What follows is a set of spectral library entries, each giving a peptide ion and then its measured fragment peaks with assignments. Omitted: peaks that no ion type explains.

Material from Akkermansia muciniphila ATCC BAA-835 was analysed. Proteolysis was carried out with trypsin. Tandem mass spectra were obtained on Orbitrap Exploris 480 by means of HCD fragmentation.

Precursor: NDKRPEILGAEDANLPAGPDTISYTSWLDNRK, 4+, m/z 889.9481
136.075	2	imm. Y
169.097	2	int(PA)
414.197	5	int(DANL)
417.257	6	y3
438.197	4	int(PAGPD)
514.279	3	b4
532.283	4	y4
547.802	3	b10^2
612.322	4	b11^2
635.317	3	y10^2
640.986	14	y17^3
645.368	4	y5
669.836	13	b12^2
696.353	2	b13-H2O^2
705.355	12	b13^2
740.368	3	b6
753.375	3	b14-H2O^2
753.865	5	b14-NH3^2
762.376	26	b14^2
810.407	5	b15-NH3^2
818.918	20	b15^2
831.446	3	y6
848.420	6	y14^2
853.456	3	b7
876.933	14	y15^2
912.451	9	y16^2
918.477	5	y7
951.971	5	y17-H2O^2
960.976	100	y17^2
966.539	4	b8
1017.520	7	y18^2
1019.527	5	y8
1074.546	5	y19^2
1094.600	3	b10
1110.063	2	y20^2
1167.571	2	y21^2
1182.585	3	y9
1269.622	8	y10
1636.830	2	b15
Confidence: very high